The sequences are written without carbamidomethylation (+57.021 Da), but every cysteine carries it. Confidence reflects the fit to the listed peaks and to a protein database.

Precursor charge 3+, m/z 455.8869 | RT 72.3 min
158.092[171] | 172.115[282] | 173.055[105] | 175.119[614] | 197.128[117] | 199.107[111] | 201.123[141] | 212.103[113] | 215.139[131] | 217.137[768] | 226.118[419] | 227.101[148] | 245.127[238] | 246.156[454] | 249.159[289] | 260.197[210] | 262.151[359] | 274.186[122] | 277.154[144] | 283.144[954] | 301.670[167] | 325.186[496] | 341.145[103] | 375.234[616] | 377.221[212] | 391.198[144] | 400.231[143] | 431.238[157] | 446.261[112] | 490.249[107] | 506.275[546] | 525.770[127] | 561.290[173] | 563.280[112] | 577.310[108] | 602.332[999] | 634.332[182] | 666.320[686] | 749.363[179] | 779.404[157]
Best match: LYNPEDGAMISR
How sure: secure, 99%
Mods: none
Elemental formula: C58H92N16O20S
Calculated mass: 1364.6395 Da
Share of listed intensity explained: 32%
Bonds covered: 9 of 11
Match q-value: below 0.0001
From protein: PQQ enzyme repeat family protein (SPO2329, Q5LR03)
Position in protein: 383-394
Observed mass: 1364.639 Da
Ion assignments: y1 at 175.119; y2 at 262.151; y3 at 375.234; y4 at 506.275; y5 at 577.310; y6 at 634.332; y7 at 749.363; b2 at 277.154; b3 at 391.198; y1-NH3 at 158.092; y2-NH3 at 245.127; a2 at 249.159; internal NPE at 341.145

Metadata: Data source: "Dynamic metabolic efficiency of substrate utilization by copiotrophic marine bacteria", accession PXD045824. Species listed for the study: Alteromonas macleodii and Ruegeria pomeroyi DSS-3. Conditions of this sample: strain: DSS-3; material: cells; medium: acetate. The digesting enzyme was trypsin. Recorded on Orbitrap Fusion.